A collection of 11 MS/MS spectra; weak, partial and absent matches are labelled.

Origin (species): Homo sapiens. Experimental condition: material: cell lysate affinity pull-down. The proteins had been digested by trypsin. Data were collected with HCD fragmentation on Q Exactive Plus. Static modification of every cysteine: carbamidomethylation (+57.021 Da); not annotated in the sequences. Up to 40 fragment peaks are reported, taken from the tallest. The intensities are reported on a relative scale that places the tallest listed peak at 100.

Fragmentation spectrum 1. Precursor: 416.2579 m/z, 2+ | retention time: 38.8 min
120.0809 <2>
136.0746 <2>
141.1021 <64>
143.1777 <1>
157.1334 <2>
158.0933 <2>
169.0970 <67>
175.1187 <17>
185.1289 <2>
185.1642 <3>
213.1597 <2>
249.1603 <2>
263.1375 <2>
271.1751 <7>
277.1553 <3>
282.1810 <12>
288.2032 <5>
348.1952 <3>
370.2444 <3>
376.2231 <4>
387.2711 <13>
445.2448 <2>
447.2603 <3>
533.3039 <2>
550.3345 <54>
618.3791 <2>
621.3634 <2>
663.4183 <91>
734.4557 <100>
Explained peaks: 175.1187 [y1]; 288.2032 [y2]; 387.2711 [y3]; 550.3345 [y4]; 663.4183 [y5]; 734.4557 [y6]; 169.0970 [b2]; 282.1810 [b3]; 445.2448 [b4]; 158.0933 [y1-NH3]; 271.1751 [y2-NH3]; 370.2444 [y3-NH3]; 533.3039 [y4-NH3]; 141.1021 [a2]; 157.1334 [int AL-CO]; 185.1289 [int AL]; 185.1642 [int VL-CO]; 213.1597 [int VL]; 249.1603 [int LY-CO]; 263.1375 [int YV]; 277.1553 [int LY]; 376.2231 [int LYV]; 447.2603 [int ALYV]; 136.0746 [Y immonium]
Peptide: PALYVLR [almost certain]
Intensity explained: 98%
Bonds covered: 6 of 6
Source protein: Pre-mRNA-processing-splicing factor 8 (PRPF8, Q6P2Q9)
Order not shown by the fragments: none

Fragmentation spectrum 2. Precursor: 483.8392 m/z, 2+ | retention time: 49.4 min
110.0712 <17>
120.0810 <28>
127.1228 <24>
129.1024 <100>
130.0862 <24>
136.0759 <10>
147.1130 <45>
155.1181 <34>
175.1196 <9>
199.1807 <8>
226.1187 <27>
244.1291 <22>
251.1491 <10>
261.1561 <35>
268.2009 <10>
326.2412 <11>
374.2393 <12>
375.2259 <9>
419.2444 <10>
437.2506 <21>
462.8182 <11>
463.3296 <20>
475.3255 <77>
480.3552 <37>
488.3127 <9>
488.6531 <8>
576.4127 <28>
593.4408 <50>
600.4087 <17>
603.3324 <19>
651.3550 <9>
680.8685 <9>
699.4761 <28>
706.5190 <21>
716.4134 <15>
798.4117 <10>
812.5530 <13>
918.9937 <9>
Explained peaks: 147.1130 [y1]; 261.1561 [y2]; 374.2393 [y3]; 600.4087 [y5]; 699.4761 [y6]; 812.5530 [y7]; 155.1181 [b1]; 268.2009 [b2]; 480.3552 [b4]; 593.4408 [b5]; 706.5190 [b6]; 129.1024 [y1-H2O]; 130.0862 [y1-NH3]; 244.1291 [y2-NH3]; 463.3296 [b4-NH3]; 576.4127 [b5-NH3]; 127.1228 [a1]; 475.3255 [precursor-NH3++]
Peptide: (+26.02)-KLVLILNK [highly likely]
Intensity explained: 70%
Bonds covered: 7 of 7
Source protein: Guanine nucleotide-binding protein-like 3 (GNL3, Q9BVP2)
Order not shown by the fragments: none

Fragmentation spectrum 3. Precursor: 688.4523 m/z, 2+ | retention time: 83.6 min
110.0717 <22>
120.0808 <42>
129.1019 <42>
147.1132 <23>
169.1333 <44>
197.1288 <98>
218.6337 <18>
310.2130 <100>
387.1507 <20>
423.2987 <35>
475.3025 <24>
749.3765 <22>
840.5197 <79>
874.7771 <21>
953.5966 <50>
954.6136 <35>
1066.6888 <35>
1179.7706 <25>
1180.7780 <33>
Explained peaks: 147.1132 [y1]; 840.5197 [y8]; 953.5966 [y9]; 1066.6888 [y10]; 1179.7706 [y11]; 197.1288 [b2]; 310.2130 [b3]; 423.2987 [b4]; 129.1019 [y1-H2O]; 169.1333 [a2]; 1180.7780 [y11 isotope]
Peptide: PVLILGPLLDVVK [highly likely]
Intensity explained: 73%
Bonds covered: 5 of 12
Source protein: Disks large homolog 5 (DLG5, Q8TDM6)
Order not shown by the fragments: P1-V2, G6-V12

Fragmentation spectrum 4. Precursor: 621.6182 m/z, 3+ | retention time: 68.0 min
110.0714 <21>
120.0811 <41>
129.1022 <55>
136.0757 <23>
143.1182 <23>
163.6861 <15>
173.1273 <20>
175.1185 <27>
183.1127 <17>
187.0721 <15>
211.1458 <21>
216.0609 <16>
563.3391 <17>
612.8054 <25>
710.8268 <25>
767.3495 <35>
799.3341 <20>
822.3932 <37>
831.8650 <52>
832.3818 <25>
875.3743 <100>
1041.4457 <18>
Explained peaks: 175.1185 [y1]; 822.3932 [y7]; 767.3495 [y13++]; 831.8650 [y14++]; 875.3743 [y15++]; 799.3341 [b7]; 1041.4457 [b9]; 183.1127 [b2-H2O]; 173.1273 [a2]; 120.0811 [F immonium]
Peptide: LSENAFDLEAMSMLNR with a sodium ion in place of a proton (+21.982 Da); the site is not settled [about even]

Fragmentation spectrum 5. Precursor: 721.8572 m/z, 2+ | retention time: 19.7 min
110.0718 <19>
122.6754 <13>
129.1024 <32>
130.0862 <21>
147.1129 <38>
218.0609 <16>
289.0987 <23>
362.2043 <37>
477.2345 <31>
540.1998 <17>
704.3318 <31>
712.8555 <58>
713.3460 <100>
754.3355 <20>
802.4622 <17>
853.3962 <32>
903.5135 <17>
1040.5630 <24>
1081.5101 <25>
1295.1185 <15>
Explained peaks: 147.1129 [y1]; 362.2043 [y3]; 477.2345 [y4]; 802.4622 [y7]; 903.5135 [y8]; 1040.5630 [y9]; 218.0609 [b2]; 289.0987 [b3]; 540.1998 [b5]; 754.3355 [b7]; 853.3962 [b8]; 1081.5101 [b10]; 129.1024 [y1-H2O]; 130.0862 [y1-NH3]; 712.8555 [precursor-H2O++]; 713.3460 [precursor-NH3++]; 110.0718 [H immonium]
Peptide: CGANHTLVLDSQK [almost certain]
Intensity explained: 90%
Bonds covered: 10 of 12
Source protein: Protein RCC2 (RCC2, Q9P258)
Order not shown by the fragments: C1-G2, S11-Q12

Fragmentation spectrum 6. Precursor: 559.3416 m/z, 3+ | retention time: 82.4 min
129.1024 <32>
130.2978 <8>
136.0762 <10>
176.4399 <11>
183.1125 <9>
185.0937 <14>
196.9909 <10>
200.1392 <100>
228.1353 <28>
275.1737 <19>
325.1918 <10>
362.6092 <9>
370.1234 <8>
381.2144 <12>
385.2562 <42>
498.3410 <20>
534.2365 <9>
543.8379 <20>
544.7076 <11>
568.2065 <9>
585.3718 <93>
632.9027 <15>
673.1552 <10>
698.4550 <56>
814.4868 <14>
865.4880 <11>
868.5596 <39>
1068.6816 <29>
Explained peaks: 385.2562 [y3]; 498.3410 [y4]; 585.3718 [y5]; 698.4550 [y6]; 868.5596 [y8]; 1068.6816 [y10]; 632.9027 [y12++]; 228.1353 [b2]; 325.1918 [b3]; 865.4880 [b9]; 200.1392 [a2]; 185.0937 [int PS]; 381.2144 [int PSPV]
Peptide: NLPSPVSLGLLSLPLR [almost certain]
Intensity explained: 71%
Bonds covered: 10 of 15
Source protein: Josephin-2 (JOSD2, Q8TAC2)
Order not shown by the fragments: N1-L2, P5-V6, S7-L8, P14-R16

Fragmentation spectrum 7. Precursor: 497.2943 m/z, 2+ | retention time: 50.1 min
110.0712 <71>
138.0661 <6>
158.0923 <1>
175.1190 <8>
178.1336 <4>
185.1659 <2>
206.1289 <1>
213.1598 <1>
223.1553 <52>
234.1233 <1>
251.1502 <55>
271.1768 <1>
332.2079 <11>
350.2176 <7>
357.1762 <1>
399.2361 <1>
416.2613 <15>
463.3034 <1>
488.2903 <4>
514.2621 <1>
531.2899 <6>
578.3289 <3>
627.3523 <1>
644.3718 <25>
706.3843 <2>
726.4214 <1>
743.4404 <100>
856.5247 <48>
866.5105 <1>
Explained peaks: 175.1190 [y1]; 416.2613 [y3]; 531.2899 [y4]; 644.3718 [y5]; 743.4404 [y6]; 856.5247 [y7]; 251.1502 [b2]; 350.2176 [b3]; 463.3034 [b4]; 578.3289 [b5]; 706.3843 [b6]; 158.0923 [y1-NH3]; 271.1768 [y2-NH3]; 399.2361 [y3-NH3]; 514.2621 [y4-NH3]; 332.2079 [b3-H2O]; 223.1553 [a2]; 488.2903 [precursor-H2O++]; 185.1659 [int LV-CO]; 213.1598 [int LV]; 357.1762 [int LDQ]; 110.0712 [H immonium]
Peptide: HLVLDQLR [almost certain]
Intensity explained: 96%
Bonds covered: 7 of 7
Order not shown by the fragments: none

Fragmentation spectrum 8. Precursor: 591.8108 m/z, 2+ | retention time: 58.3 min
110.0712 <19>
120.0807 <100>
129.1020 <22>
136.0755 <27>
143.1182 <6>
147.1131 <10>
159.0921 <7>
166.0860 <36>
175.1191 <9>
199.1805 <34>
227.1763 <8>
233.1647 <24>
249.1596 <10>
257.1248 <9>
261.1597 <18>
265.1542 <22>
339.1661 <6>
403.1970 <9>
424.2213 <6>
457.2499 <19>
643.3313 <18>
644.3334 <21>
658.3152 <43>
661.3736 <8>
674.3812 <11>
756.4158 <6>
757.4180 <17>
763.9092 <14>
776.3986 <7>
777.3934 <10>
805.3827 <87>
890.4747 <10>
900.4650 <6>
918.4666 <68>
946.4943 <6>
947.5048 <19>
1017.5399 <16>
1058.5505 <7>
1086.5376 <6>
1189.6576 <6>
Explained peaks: 166.0860 [y1]; 265.1542 [y2]; 658.3152 [b7]; 805.3827 [b8]; 403.1970 [b8++]; 918.4666 [b9]; 1017.5399 [b10]; 777.3934 [a8]; 890.4747 [a9]; 233.1647 [int FL-CO]; 261.1597 [int FL]; 120.0807 [F immonium]
Peptide: KGDAASQFLVF [more likely than not]

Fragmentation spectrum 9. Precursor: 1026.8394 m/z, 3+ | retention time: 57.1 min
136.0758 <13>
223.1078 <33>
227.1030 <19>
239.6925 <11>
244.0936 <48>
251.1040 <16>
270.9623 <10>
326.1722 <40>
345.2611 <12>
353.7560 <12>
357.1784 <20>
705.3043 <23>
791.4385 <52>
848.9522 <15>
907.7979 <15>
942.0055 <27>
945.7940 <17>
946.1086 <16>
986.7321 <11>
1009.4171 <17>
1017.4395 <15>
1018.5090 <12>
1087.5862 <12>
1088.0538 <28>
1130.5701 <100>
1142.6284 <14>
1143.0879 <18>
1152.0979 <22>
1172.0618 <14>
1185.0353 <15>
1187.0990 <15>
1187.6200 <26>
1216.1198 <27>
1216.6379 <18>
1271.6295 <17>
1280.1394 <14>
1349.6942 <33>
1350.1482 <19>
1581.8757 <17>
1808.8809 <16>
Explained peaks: 1142.6284 [y10]; 1581.8757 [y14]; 791.4385 [y14++]; 848.9522 [y15++]; 942.0055 [y16++]; 1088.0538 [y18++]; 1152.0979 [y19++]; 1216.1198 [y20++]; 1280.1394 [y21++]; 244.0936 [b2]; 357.1784 [b3]; 1143.0879 [y19-H2O++]; 1271.6295 [y21-NH3++]; 136.0758 [Y immonium]
Peptide: DQLYQQQYQ(+0.98)WDPQLTPARPQGLFEK [more likely than not]

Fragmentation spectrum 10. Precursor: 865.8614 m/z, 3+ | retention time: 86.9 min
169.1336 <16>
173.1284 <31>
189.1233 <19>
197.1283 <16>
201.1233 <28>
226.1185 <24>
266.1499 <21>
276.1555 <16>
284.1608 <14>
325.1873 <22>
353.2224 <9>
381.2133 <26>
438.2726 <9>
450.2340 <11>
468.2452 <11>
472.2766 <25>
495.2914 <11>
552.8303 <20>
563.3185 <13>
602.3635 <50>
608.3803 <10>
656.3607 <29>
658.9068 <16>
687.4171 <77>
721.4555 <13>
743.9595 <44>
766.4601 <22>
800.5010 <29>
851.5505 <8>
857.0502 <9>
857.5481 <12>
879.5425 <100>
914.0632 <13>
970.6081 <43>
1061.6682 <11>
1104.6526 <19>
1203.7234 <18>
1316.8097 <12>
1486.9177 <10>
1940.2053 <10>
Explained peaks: 189.1233 [y2]; 276.1555 [y3]; 472.2766 [y5]; 656.3607 [y7]; 766.4601 [b7]; 879.5425 [b8]; 1104.6526 [b10]; 552.8303 [b10++]; 1203.7234 [b11]; 602.3635 [b11++]; 1316.8097 [b12]; 658.9068 [b12++]; 687.4171 [b13++]; 1486.9177 [b14]; 743.9595 [b14++]; 800.5010 [b15++]; 857.0502 [b16++]; 914.0632 [b17++]; 1940.2053 [b18]; 970.6081 [b18++]; 851.5505 [a8]; 169.1336 [int PV-CO]; 173.1284 [int LS-CO]; 197.1283 [int PV]; 201.1233 [int LS]; 226.1185 [int PQ]; 266.1499 [int SPV-H2O]; 284.1608 [int SPV]; 325.1873 [int PQV]; 381.2133 [int PSPV]; 438.2726 [int LPQV]; 468.2452 [int PSPVS]; 495.2914 [int PQVLG]; 608.3803 [int PQVLGL]; 857.5481 [b16++ isotope]
Peptide: RPLSQLALPQVLGLILNLPSPVSLG [almost certain]
Intensity explained: 94%
Bonds covered: 14 of 24
Source protein: Josephin-2 (JOSD2, Q8TAC2)
Order not shown by the fragments: R1-A7, P9-Q10, P19-S20, P21-V22, L24-G25

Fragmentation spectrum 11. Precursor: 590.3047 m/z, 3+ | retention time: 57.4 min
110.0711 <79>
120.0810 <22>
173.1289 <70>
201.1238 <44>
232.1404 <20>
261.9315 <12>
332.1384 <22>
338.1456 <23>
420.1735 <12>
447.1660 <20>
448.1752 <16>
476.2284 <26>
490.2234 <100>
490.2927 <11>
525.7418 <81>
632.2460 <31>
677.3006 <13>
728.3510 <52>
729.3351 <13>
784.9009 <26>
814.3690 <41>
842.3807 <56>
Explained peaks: 232.1404 [y2]; 677.3006 [y6]; 814.3690 [y7]; 728.3510 [y13++]; 784.9009 [y14++]; 201.1238 [b2]; 173.1289 [a2]; 110.0711 [H immonium]
Peptide: SLLSEIQALHAQMN(+0.98)GR [highly likely]
Intensity explained: 44%
Bonds covered: 5 of 15
Source protein: A-kinase anchor protein 9 (AKAP9, Q99996)
Order not shown by the fragments: S1-L2, S4-L9, A11-N14, G15-R16